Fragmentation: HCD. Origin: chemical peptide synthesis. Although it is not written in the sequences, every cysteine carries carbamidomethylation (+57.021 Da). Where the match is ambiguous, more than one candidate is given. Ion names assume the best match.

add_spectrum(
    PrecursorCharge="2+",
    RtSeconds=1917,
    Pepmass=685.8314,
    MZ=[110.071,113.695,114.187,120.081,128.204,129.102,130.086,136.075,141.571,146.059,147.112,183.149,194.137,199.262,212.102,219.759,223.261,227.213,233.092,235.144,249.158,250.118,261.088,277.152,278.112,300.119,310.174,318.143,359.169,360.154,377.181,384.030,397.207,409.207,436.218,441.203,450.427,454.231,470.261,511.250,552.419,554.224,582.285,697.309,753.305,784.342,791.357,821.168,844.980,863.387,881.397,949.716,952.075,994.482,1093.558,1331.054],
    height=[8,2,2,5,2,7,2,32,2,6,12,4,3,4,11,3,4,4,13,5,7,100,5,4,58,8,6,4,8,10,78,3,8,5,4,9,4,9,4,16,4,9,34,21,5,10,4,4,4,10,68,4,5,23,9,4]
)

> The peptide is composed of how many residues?
13 residues long.

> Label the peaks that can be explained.
147.11 -> y1 +K, 310.17 -> y2 +Y, 397.21 -> y3 +S, 454.23 -> y4 +G, 511.25 -> y5 +G, 582.29 -> y6 +A, 697.31 -> y7 +D, 784.34 -> y8 +S, 881.40 -> y9 +P, 441.20 -> y9++, 994.48 -> y10 +L, 1093.56 -> y11 +V, 278.11 -> b2 +NY, 377.18 -> b3 +V, 129.10 -> y1-H2O, 130.09 -> y1-NH3, 436.22 -> y4-H2O, 863.39 -> y9-H2O, 261.09 -> b2-NH3, 359.17 -> b3-H2O, 360.15 -> b3-NH3, 250.12 -> a2, 300.12 -> int. PSD, 136.08 -> imm Y

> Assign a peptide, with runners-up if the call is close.
NYVLPSDAGGSYK
Confidence in the match: near certain, 99%

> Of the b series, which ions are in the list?
b2 and b3.